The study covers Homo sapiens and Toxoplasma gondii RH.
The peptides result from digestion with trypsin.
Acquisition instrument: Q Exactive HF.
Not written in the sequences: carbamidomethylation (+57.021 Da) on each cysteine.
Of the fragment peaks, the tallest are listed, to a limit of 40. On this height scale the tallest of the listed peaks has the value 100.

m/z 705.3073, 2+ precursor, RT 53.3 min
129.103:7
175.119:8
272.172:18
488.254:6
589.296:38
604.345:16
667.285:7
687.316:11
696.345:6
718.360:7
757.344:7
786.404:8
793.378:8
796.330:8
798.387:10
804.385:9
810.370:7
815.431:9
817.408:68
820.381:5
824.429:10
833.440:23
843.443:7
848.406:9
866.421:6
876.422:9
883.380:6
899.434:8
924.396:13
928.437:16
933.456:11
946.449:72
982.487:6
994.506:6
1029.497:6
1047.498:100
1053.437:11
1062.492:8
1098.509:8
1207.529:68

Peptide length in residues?
A total of 12 residues.

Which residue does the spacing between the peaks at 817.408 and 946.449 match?
It works out to 129.041, which fits glutamate (E) (residue mass 129.043).

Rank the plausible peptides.
AMCTELDTSEPR
P(correct): 99%

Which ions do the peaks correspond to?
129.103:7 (?)
175.119:8 (y1)
272.172:18 (y2)
488.254:6 (?)
589.296:38 (y5)
604.345:16 (?)
667.285:7 (?)
687.316:11 (?)
696.345:6 (?)
718.360:7 (?)
757.344:7 (?)
786.404:8 (?)
793.378:8 (?)
796.330:8 (?)
798.387:10 (?)
804.385:9 (?)
810.370:7 (?)
815.431:9 (?)
817.408:68 (y7)
820.381:5 (?)
824.429:10 (?)
833.440:23 (?)
843.443:7 (?)
848.406:9 (?)
866.421:6 (?)
876.422:9 (?)
883.380:6 (?)
899.434:8 (?)
924.396:13 (?)
928.437:16 (y8-H2O)
933.456:11 (?)
946.449:72 (y8)
982.487:6 (?)
994.506:6 (?)
1029.497:6 (y9-H2O)
1047.498:100 (y9)
1053.437:11 (?)
1062.492:8 (?)
1098.509:8 (?)
1207.529:68 (y10)

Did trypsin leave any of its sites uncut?
No, none.

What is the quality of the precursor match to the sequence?
A theoretical m/z of 705.3054 puts the error at +2.7 ppm.

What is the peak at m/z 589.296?
The m/z 589.296 peak is y5, meaning the last 5 residues (TSEPR), charge 1+.

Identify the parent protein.
Nuclear factor NF2 (BN1205_033970, B9PSF0, Toxoplasma gondii), residues 280 to 291.